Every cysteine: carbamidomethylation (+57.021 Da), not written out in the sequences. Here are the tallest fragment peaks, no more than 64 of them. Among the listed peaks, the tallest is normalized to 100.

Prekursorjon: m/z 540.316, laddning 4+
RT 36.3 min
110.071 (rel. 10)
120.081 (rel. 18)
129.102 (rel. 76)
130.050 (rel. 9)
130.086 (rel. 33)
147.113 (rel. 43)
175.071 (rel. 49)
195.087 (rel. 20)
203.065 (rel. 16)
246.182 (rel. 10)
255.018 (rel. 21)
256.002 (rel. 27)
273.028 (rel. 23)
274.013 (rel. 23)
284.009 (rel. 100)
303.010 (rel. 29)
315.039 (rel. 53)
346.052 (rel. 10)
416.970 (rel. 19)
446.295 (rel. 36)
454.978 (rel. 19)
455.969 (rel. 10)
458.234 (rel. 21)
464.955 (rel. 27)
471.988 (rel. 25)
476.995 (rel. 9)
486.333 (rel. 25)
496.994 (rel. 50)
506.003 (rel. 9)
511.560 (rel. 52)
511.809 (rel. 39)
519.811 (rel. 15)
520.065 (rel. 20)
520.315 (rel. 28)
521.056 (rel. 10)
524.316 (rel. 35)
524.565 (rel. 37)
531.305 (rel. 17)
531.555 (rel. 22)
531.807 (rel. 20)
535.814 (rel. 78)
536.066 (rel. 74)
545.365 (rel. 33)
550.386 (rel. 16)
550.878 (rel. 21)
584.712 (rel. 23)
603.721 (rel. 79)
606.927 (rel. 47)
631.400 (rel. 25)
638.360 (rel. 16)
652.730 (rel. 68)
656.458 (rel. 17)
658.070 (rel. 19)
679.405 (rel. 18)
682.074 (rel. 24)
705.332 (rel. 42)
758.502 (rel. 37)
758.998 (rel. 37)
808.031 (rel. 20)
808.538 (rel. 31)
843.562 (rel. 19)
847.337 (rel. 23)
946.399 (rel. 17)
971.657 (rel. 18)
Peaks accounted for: 603.721 -> y17³⁺; 535.814 -> prec-H2O⁴⁺; 129.102 -> y1-H2O; 536.066 -> prec-H2O⁴⁺ iso1; 652.730 -> y18³⁺; 511.560 -> y19⁴⁺; 175.071 -> a2; 606.927 -> y11²⁺; 147.113 -> y1; 511.809 -> y19⁴⁺ iso1; 758.998 -> y14²⁺ iso1; 524.565 -> prec-CH4SO⁴⁺ iso1; 758.502 -> y14²⁺; 446.295 -> y4; 524.316 -> prec-CH4SO⁴⁺; 130.086 -> y1-NH3; 545.365 -> y5; 808.538 -> y15²⁺ iso1; 486.333 -> y9²⁺; 847.337 -> b8; 584.712 -> y16³⁺; 458.234 -> b13³⁺; 195.087 -> internal GH; 808.031 -> y15²⁺; 843.562 -> y8; 120.081 -> imm. F; 971.657 -> y9; 946.399 -> b9; 656.458 -> y12²⁺; 203.065 -> b2; 638.360 -> b18³⁺; 550.386 -> y10²⁺; 110.071 -> imm. H; 246.182 -> y2; 506.003 -> y14³⁺
Call: DSM[Oxidation]GHVGFVIKKGKIVSLVK - almost certain
Mods: oxidation on M3 | Intensity explained: 62% | Cleavages seen: 16 of 19 | From protein: Syntenin-2 (SDCBP2, Q9H190) | Species: Homo sapiens | Measured neutral mass: 2157.235 Da | Residues the ladder does not order: G7-F8, K14-I15, S17-L18

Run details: Derived from Homo sapiens. The digestion used trypsin. The peptide ions were fragmented by HCD.